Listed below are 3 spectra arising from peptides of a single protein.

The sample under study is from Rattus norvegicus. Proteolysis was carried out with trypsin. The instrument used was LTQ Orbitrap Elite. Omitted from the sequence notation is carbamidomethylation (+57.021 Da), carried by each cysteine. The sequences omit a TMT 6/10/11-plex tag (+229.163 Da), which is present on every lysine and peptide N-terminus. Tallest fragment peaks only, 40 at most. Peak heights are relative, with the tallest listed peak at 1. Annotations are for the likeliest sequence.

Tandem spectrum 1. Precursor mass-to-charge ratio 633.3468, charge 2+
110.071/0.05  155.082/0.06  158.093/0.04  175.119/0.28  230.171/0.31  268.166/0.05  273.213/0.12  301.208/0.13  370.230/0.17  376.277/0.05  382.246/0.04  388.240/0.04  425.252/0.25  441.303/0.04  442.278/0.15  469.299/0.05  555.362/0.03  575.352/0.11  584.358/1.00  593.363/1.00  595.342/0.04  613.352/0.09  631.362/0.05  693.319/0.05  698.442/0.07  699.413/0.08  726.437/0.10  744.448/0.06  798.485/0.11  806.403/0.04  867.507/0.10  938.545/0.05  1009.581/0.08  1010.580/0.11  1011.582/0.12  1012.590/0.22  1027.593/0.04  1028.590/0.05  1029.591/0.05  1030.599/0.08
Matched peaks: 175.119 [y1 +R], 442.278 [y4 +PGL], 555.362 [y5 +L], 699.413 [y7 +GS], 798.485 [y8 +V], 301.208 [b1 +A], 158.093 [y1-NH3], 425.252 [y4-NH3], 867.507 [y9-H3PO4], 370.230 [b2-H3PO4], 469.299 [b3-H3PO4], 613.352 [b5-H3PO4], 693.319 [b5-H2O], 726.437 [b6-H3PO4], 806.403 [b6-H2O], 273.213 [a1], 584.358 [p-H3PO4 2+], 155.082 [int. PG], 268.166 [int. LPG], 230.171 [cleaved tag]
Peptide matches:
- AS[+79.9663]VGSLPGLR (0.99)

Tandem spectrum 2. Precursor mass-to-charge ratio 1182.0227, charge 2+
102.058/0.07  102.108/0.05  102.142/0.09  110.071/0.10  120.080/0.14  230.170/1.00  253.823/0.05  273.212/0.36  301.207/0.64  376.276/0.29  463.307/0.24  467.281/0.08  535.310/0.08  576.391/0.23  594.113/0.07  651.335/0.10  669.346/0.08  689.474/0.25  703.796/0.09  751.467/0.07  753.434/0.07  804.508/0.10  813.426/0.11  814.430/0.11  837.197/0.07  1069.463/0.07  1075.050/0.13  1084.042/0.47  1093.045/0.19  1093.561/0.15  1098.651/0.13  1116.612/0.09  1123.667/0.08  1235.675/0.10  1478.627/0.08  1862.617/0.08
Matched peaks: 376.276 [y1 +K], 463.307 [y2 +S], 576.391 [y3 +L], 689.474 [y4 +L], 804.508 [y5 +D], 301.207 [b1 +A], 467.281 [b3-H3PO4], 273.212 [a1], 120.080 [immonium F], 230.170 [cleaved tag]
Peptide matches:
- APS[+79.9663]S[+79.9663]DEECFFDLLSK (0.99)

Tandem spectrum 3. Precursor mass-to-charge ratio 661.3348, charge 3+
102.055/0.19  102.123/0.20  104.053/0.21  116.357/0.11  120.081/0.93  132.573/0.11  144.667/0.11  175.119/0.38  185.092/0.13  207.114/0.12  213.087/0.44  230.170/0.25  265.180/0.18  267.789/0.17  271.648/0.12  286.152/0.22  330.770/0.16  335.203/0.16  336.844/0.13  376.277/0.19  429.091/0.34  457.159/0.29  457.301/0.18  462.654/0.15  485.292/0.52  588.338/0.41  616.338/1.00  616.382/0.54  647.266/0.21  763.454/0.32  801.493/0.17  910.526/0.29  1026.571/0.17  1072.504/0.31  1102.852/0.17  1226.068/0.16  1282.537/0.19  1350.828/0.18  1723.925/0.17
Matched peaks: 175.119 [y1 +R], 265.180 [y4 2+ +LIQ], 616.382 [y5 +S], 763.454 [y6 +F], 910.526 [y7 +F], 485.292 [b3 +GPT], 616.338 [b4 +M], 1072.504 [b8], 286.152 [y2-NH3], 457.301 [a3], 185.092 [int. PD-CO], 213.087 [int. PD], 457.159 [int. PDED], 102.055 [immonium E], 104.053 [immonium M], 120.081 [immonium F], 230.170 [cleaved tag]
Peptide matches:
- GPTMPDEDFFSLIQR (0.99)

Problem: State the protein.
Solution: G-protein-signaling modulator 1 (Gpsm1, Q9R080).

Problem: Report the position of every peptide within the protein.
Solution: APSSDEECFFDLLSK (488-502), ASVGSLPGLR (566-575), GPTMPDEDFFSLIQR (623-637).

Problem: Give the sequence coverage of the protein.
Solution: The peptides include 40 of the 673 residues of the protein (6%).